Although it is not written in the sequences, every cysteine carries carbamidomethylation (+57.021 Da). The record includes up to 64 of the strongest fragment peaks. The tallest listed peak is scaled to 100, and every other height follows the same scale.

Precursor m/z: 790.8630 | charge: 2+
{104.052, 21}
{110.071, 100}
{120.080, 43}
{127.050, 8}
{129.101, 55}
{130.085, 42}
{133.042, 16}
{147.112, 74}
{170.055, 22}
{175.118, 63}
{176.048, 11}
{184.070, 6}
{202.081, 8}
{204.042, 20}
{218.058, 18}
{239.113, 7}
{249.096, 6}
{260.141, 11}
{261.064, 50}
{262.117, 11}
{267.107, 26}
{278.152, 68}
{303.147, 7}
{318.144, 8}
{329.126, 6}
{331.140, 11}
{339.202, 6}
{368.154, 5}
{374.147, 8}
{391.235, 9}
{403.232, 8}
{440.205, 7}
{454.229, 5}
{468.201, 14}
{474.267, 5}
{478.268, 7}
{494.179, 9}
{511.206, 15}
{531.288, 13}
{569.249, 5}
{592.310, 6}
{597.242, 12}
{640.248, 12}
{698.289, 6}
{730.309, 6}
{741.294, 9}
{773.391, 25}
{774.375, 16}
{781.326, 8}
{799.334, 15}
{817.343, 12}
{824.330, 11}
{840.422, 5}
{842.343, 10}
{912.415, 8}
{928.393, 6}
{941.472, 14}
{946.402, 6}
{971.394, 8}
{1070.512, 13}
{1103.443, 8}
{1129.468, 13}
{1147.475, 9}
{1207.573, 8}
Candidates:
1) [+43.0058]-CGIHETTFNSIMK (prob. 99%)
Calculated mass: 1579.7123 Da
Mass error: -0.5 ppm
Share of listed intensity explained: 67%
Backbone bonds with an ion: 12 of 12
Fragment matches:
{104.052, 21} M immonium
{110.071, 100} H immonium
{120.080, 43} F immonium
{127.050, 8} unassigned
{129.101, 55} y1-18
{130.085, 42} y1-17
{133.042, 16} C(cam) immonium
{147.112, 74} y1
{170.055, 22} unassigned
{175.118, 63} unassigned
{176.048, 11} a1
{184.070, 6} int NS-18
{202.081, 8} int NS
{204.042, 20} b1
{218.058, 18} unassigned
{239.113, 7} int HE-28
{249.096, 6} int HE-18
{260.141, 11} y2-18
{261.064, 50} b2
{262.117, 11} int FN
{267.107, 26} int HE
{278.152, 68} y2
{303.147, 7} unassigned
{318.144, 8} unassigned
{329.126, 6} unassigned
{331.140, 11} unassigned
{339.202, 6} unassigned
{368.154, 5} int HET
{374.147, 8} b3
{391.235, 9} y3
{403.232, 8} unassigned
{440.205, 7} unassigned
{454.229, 5} unassigned
{468.201, 14} unassigned
{474.267, 5} unassigned
{478.268, 7} y4
{494.179, 9} unassigned
{511.206, 15} b4
{531.288, 13} unassigned
{569.249, 5} unassigned
{592.310, 6} y5
{597.242, 12} unassigned
{640.248, 12} b5
{698.289, 6} unassigned
{730.309, 6} unassigned
{741.294, 9} b6
{773.391, 25} unassigned
{774.375, 16} unassigned
{781.326, 8} unassigned
{799.334, 15} unassigned
{817.343, 12} unassigned
{824.330, 11} b7-18
{840.422, 5} y7
{842.343, 10} b7
{912.415, 8} unassigned
{928.393, 6} unassigned
{941.472, 14} y8
{946.402, 6} unassigned
{971.394, 8} b8-18
{1070.512, 13} y9
{1103.443, 8} b9
{1129.468, 13} unassigned
{1147.475, 9} unassigned
{1207.573, 8} y10

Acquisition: Organism of origin: Homo sapiens. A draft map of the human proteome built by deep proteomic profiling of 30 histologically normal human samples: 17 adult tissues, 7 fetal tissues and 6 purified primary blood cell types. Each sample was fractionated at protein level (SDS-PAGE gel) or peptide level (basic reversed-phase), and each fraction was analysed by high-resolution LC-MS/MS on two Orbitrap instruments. Sample conditions: clinical group: histologically normal; time: adult; material: platelets; extract: basic reversed-phase peptide fractionation; method: basic reversed-phase fractionation, LTQ Orbitrap Velos; fraction: 13. Fragmentation was carried out by HCD.